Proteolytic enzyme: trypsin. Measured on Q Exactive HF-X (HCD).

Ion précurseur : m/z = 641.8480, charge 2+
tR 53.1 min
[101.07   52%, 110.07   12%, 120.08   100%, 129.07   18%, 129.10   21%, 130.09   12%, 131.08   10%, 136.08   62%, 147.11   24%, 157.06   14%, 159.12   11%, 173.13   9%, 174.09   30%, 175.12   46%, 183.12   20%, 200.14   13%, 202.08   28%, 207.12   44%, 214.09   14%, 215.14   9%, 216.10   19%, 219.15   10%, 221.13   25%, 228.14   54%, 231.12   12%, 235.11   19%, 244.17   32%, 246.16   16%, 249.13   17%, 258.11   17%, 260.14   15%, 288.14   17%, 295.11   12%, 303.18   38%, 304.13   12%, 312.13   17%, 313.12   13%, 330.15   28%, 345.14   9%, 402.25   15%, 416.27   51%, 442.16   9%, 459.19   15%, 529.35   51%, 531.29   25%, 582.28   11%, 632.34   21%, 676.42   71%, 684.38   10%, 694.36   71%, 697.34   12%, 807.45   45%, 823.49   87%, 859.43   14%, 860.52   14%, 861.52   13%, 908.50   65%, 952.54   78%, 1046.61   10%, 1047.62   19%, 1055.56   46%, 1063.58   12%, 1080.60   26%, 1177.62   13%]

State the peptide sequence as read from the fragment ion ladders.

With a charge of 2+, the precursor at m/z 641.8480 amounts to 1281.681 Da as a neutral molecule.

y series from the C-terminal end, starting value H2O + H+ (19.018):
y1 175.12: +156.10 = R
y3 402.25: +227.13 = a gap consistent with A + R, or L/I + N, or Q + V
y4 531.29: +129.04 = E
y5 694.36: +163.07 = Y
y6 807.45: +113.09 = L/I
y7 908.50: +101.05 = T
y8 1055.56: +147.06 = F
Last y -> MH+ (whole peptide): 227.13 = a gap consistent with A + R, or L/I + N, or Q + V

b series (read from the N-terminus; start 1.007, a proton):
b? 129.07: +128.06 = a gap consistent with Q, or A + G
b? 228.14: +99.07 = V

From these steps alone: <128.06>VFTLYE<227.13>R. Each L may be isoleucine.

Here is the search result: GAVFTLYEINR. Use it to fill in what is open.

Gap 128.06 -> GA (128.059)
Gap 227.13 -> IN (227.127)
Total: 1281.672 Da calculated, 1281.681 Da from the precursor.

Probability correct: 90%
Peak labels:
mz,ion
175.12,y1
402.25,y3
531.29,y4
694.36,y5
807.45,y6
908.50,y7
1055.56,y8
129.07,b2
228.14,b3
101.07,a2
200.14,a3
120.08,immonium F
136.08,immonium Y
Looks chimeric with: NSQEFFLLQR (2+, m/z 641.33): b2 202.08, y2 303.18, b3 330.15, y3 416.27, b4 459.19, y4 529.35, y5 676.42, y6 823.49, y7 952.54, y8 1080.60